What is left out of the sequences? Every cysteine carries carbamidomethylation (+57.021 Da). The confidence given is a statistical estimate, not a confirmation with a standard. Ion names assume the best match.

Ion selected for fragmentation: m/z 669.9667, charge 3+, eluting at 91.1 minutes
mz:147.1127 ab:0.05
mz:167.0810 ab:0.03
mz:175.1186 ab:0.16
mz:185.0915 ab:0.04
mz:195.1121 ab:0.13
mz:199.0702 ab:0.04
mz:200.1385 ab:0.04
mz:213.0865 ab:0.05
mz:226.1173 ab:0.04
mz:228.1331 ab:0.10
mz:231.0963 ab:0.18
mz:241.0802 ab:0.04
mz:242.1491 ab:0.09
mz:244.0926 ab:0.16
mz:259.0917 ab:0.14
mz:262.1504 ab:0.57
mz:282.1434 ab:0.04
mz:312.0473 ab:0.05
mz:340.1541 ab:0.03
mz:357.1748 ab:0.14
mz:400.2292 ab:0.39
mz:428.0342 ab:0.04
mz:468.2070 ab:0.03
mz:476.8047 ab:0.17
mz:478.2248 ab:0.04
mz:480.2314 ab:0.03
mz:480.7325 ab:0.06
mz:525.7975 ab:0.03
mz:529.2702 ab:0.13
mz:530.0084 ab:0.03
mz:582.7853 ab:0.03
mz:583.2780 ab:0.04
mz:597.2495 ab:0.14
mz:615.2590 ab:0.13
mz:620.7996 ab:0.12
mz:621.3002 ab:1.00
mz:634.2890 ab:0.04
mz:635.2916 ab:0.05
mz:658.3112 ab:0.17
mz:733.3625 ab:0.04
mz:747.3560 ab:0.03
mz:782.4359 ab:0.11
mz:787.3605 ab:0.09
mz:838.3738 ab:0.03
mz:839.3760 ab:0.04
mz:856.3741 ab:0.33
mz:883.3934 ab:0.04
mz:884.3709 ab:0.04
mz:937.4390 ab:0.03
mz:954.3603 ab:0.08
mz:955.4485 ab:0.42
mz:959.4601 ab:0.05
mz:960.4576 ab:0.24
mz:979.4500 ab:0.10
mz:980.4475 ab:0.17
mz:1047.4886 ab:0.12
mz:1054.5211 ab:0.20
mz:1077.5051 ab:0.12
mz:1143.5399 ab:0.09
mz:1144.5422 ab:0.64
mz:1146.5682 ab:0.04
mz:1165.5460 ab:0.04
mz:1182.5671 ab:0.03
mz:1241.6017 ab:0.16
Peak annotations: y1 (175.1186), y3 (400.2292), y4 (529.2702), y5 (658.3112), y6 (787.3605), y7 (954.3603), b2 (259.0917), b5 (615.2590), y7-H3PO4 (856.3741), y8-H3PO4 (955.4485), y8-H3PO4 2+ (478.2248), y10-H3PO4 (1182.5671), b2-H2O (241.0802), b4-H2O (468.2070), b5-H2O (597.2495), b7-NH3 (839.3760), a2 (231.0963), internal EIN (357.1748)
Assignment: EEINEIQVVS(+79.97)EEEPQR [confident]
Modified residues: phosphorylation on S10 | Explained intensity: 33%

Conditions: The study's record names Macaca mulatta and Rattus norvegicus. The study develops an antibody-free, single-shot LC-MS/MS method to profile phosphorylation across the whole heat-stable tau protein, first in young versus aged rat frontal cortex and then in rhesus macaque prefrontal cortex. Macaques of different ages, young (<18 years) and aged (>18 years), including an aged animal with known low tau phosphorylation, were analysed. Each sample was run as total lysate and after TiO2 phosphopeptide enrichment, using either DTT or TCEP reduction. Conditions of this sample: material: dorsolateral prefrontal cortex; time: 15.5 years of age; age group: young; extract: heat-stable fraction, TiO2 phosphopeptide enrichment. Protease: trypsin. MS/MS acquired on Q Exactive.